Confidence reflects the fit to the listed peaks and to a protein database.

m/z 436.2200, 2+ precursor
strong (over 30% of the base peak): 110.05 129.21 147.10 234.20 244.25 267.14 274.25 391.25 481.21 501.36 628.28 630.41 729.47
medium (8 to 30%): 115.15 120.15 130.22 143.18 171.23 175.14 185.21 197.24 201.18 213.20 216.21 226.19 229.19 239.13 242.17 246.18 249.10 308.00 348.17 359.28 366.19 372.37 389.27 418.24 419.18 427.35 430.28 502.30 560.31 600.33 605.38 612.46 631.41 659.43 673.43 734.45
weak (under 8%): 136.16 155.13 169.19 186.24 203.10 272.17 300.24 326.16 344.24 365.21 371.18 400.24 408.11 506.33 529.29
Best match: HEVDFPK [99%]
Calculated monoisotopic mass: 870.4236 Da
Error: +2.2 ppm
Backbone bonds with an ion: 6 of 6
Assignments: F immonium (120.15) | y1-H2O (129.21) | y1 (147.10) | y2-H2O (226.19) | a2 (239.13) | y2 (244.25) | b2-H2O (249.10) | b2 (267.14) | b3-H2O (348.17) | b3 (366.19) | y3 (391.25) | parent-H2O 2+ (427.35) | b4 (481.21) | y4 (506.33) | a5 (600.33) | y5 (605.38) | b5 (628.28) | y6 (734.45)

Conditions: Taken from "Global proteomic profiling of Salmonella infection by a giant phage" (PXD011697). Species of origin: Salmonella phage SPN3US. Sample details: material: cells; medium: M9CA medium with glucose. The protein sample was treated with trypsin for digestion. Analysis was carried out on Orbitrap Fusion Lumos. Fragment tolerance: 0.5 m/z.